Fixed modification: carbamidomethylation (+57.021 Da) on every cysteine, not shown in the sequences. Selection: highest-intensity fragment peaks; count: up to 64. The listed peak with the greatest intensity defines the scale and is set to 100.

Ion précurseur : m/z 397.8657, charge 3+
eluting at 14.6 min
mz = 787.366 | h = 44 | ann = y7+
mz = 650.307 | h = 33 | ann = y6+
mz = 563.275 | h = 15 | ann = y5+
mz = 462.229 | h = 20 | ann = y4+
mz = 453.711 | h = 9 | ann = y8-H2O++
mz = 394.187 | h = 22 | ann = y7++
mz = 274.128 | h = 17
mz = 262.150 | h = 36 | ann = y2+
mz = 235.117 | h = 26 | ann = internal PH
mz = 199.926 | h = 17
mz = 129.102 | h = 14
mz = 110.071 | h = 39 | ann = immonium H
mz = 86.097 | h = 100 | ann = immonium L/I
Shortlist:
1. LGPHHSTAESR (confidence 0.99)
Precursor mass error: -3.3 ppm; Cleavages seen: 5 of 10; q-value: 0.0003; Protein match: Presenilin-1 (PSEN1, Q9XT97); Residues: 359-369; Organism: Bos taurus; Observed mass: 1190.575 Da

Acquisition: Organism of origin: Bos taurus. Recorded for this sample: strain: TBL20 (BL20 infected with Theileria annulata Hissar); material: extracellular vesicles from culture supernatant; treatment: Theileria annulata infection; time: 12 hours conditioning; medium: RPMI with 20% EV-depleted fetal calf serum; extract: ultracentrifugation EV pellet, tryptic digest. Protease used: trypsin. Instrument | Q Exactive.